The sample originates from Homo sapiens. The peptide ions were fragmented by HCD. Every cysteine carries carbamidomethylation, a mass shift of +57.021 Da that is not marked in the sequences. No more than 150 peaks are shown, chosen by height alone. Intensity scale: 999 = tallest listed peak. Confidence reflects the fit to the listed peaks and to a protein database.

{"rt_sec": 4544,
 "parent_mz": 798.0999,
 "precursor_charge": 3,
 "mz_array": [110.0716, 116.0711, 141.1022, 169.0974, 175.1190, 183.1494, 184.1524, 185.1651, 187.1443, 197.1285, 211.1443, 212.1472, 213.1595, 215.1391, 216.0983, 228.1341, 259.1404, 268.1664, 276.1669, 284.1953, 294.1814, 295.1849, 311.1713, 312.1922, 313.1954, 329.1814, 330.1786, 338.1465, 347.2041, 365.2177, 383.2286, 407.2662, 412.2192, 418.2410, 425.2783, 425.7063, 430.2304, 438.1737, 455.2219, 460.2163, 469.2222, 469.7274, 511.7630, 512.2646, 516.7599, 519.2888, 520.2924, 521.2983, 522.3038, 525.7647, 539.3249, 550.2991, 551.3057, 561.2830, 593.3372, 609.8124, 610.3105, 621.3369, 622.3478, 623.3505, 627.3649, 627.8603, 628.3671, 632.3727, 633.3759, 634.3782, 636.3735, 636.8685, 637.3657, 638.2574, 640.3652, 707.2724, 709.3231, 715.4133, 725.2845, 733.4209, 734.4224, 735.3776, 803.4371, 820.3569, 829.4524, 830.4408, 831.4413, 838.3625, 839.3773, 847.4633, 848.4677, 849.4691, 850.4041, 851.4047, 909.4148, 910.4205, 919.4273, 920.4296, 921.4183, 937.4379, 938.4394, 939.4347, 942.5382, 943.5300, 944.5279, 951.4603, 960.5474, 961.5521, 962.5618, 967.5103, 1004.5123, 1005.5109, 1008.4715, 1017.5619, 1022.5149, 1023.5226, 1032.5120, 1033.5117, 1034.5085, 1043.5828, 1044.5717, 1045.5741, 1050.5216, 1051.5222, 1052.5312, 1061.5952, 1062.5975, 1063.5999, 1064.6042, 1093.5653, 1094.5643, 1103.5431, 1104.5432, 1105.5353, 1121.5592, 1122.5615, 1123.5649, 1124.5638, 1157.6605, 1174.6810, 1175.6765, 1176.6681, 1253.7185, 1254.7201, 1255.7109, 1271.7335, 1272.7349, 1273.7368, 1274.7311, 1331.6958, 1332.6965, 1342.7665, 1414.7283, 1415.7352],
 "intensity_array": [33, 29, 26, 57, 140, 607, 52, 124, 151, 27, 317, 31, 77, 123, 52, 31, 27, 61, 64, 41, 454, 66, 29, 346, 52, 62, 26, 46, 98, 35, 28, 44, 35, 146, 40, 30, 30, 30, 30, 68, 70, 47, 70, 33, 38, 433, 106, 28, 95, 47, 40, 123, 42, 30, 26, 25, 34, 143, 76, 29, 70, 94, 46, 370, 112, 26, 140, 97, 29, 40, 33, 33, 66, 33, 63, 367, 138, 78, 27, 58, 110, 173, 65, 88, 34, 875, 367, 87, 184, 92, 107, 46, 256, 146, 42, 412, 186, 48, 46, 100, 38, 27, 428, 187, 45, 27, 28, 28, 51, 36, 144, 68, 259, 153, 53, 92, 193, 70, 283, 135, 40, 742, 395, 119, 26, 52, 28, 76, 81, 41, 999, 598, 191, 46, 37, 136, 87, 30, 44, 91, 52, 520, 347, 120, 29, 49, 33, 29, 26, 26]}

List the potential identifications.
VIAEHANDSLAPITLNTITAATR
Confidence: 0.99

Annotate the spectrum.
[(110.0716, "imm(H)"), (141.1022, "internal AP-CO"), (169.0974, "internal AP"), (175.1190, "y_1"), (183.1494, "internal PI-CO"), (184.1524, "internal PI-CO isotope"), (185.1651, "a_2"), (187.1443, "internal IT-CO"), (197.1285, "internal IT-H2O"), (211.1443, "internal PI"), (212.1472, "internal PI isotope"), (213.1595, "b_2"), (215.1391, "internal IT"), (216.0983, "internal NT"), (228.1341, "internal LN"), (259.1404, "y_2-NH3"), (276.1669, "y_2"), (284.1953, "b_3"), (294.1814, "internal PIT-H2O"), (295.1849, "internal PIT-H2O isotope"), (311.1713, "b_6^2+"), (312.1922, "internal PIT"), (313.1954, "internal PIT isotope"), (329.1814, "internal TLN"), (330.1786, "y_3-NH3"), (338.1465, "internal AEH"), (347.2041, "y_3"), (383.2286, "internal APIT"), (418.2410, "y_4"), (425.2783, "internal PITL"), (425.7063, "b_8^2+"), (430.2304, "internal TLNT"), (438.1737, "internal HAND"), (460.2163, "b_9-H2O^2+"), (469.2222, "b_9^2+"), (469.7274, "b_9^2+ isotope"), (516.7599, "b_10-H2O^2+"), (519.2888, "y_5"), (520.2924, "y_5 isotope"), (521.2983, "y_5 2nd isotope"), (522.3038, "a_5"), (525.7647, "b_10^2+"), (550.2991, "b_5"), (551.3057, "b_5 isotope"), (561.2830, "b_11^2+"), (593.3372, "a_6"), (609.8124, "b_12^2+"), (610.3105, "b_12^2+ isotope"), (621.3369, "b_6"), (627.3649, "y_12-H2O^2+"), (627.8603, "y_12-NH3^2+"), (628.3671, "y_12-NH3^2+ isotope"), (632.3727, "y_6"), (633.3759, "y_6 isotope"), (634.3782, "y_6 2nd isotope"), (636.3735, "y_12^2+"), (640.3652, "internal PITLNT"), (715.4133, "y_7-H2O"), (733.4209, "y_7"), (734.4224, "y_7 isotope"), (735.3776, "b_7"), (829.4524, "y_16^2+"), (830.4408, "b_16^2+"), (847.4633, "y_8"), (848.4677, "y_8 isotope"), (849.4691, "y_8 2nd isotope"), (850.4041, "b_8"), (851.4047, "b_8 isotope"), (919.4273, "b_9-H2O"), (920.4296, "b_9-H2O isotope"), (937.4379, "b_9"), (938.4394, "b_9 isotope"), (939.4347, "b_9 2nd isotope"), (942.5382, "y_9-H2O"), (960.5474, "y_9"), (961.5521, "y_9 isotope"), (962.5618, "y_9 2nd isotope"), (1032.5120, "b_10-H2O"), (1033.5117, "b_10-H2O isotope"), (1034.5085, "b_10-H2O 2nd isotope"), (1043.5828, "y_10-H2O"), (1044.5717, "y_10-NH3"), (1045.5741, "y_10-NH3 isotope"), (1050.5216, "b_10"), (1051.5222, "b_10 isotope"), (1052.5312, "b_10 2nd isotope"), (1061.5952, "y_10"), (1062.5975, "y_10 isotope"), (1063.5999, "y_10 2nd isotope"), (1064.6042, "y_10 3rd isotope"), (1093.5653, "a_11"), (1094.5643, "a_11 isotope"), (1103.5431, "b_11-H2O"), (1104.5432, "b_11-H2O isotope"), (1121.5592, "b_11"), (1122.5615, "b_11 isotope"), (1123.5649, "b_11 2nd isotope"), (1124.5638, "b_11 3rd isotope"), (1157.6605, "y_11-NH3"), (1174.6810, "y_11"), (1175.6765, "y_11 isotope"), (1253.7185, "y_12-H2O"), (1271.7335, "y_12"), (1272.7349, "y_12 isotope"), (1273.7368, "y_12 2nd isotope"), (1274.7311, "y_12 3rd isotope"), (1331.6958, "b_13"), (1332.6965, "b_13 isotope"), (1342.7665, "y_13"), (1414.7283, "b_14-H2O"), (1415.7352, "b_14-H2O isotope")]

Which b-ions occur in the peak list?
b2, b3, b5, b6, b7, b8, b9, b10, b11, b12, b13 and b16.

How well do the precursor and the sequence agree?
Error in ppm: +0.9 (calculated m/z 798.0992).